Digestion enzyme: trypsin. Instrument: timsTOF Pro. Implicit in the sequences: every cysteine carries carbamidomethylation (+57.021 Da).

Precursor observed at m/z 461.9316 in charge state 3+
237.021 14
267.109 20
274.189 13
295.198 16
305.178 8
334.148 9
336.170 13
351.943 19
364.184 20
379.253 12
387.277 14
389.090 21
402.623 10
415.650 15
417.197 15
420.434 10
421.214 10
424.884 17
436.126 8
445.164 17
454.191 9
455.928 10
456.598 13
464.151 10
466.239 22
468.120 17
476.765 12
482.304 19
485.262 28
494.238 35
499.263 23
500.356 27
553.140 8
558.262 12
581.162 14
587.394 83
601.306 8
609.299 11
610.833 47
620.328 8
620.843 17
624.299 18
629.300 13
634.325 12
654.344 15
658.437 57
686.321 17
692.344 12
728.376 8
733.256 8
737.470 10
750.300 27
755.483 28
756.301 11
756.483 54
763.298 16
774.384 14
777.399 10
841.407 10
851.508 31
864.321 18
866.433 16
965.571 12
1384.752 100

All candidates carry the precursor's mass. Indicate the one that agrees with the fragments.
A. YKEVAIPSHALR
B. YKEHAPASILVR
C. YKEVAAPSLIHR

B, YKEHAPASILVR. Number of matched b and y ions: 1 for A, 10 for B and 1 for C.

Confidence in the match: almost certain, 99%
Peak identities:
587.394	y5
658.437	y6
755.483	y7
500.356	y4
499.263	b9++
482.304	internal PASIL
866.433	b8-H2O
387.277	y3
274.189	y2
629.300	b5
558.262	b4
737.470	y7-H2O
455.928	prec-H2O+++
421.214	b3